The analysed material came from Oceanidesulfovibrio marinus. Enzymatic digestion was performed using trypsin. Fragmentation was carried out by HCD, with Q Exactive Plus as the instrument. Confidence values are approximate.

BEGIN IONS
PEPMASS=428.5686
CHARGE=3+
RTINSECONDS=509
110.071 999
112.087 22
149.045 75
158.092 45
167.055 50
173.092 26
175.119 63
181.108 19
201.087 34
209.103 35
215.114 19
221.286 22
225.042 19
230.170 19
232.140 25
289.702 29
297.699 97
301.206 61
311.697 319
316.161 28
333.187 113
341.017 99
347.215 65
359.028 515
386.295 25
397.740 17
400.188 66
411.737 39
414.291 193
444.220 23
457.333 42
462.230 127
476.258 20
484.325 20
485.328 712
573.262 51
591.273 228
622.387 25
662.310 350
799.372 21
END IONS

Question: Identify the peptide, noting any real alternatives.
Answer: (+229.16)-AIAHAEETGR, 99%

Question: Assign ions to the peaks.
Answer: 175.119: y1; 232.140: y2; 333.187: y3; 462.230: y4; 591.273: y5; 662.310: y6; 799.372: y7; 400.188: y7^2+; 301.206: b1; 414.291: b2; 485.328: b3; 622.387: b4; 311.697: b4^2+; 347.215: b5^2+; 411.737: b6^2+; 476.258: b7^2+; 158.092: y1-NH3; 215.114: y2-NH3; 316.161: y3-NH3; 444.220: y4-H2O; 573.262: y5-H2O; 386.295: a2; 457.333: a3; 173.092: internal AE-CO; 181.108: internal AH-CO; 201.087: internal AE; 209.103: internal AH; 110.071: H immonium; 112.087: R-NH3 immonium; 230.170: whole tag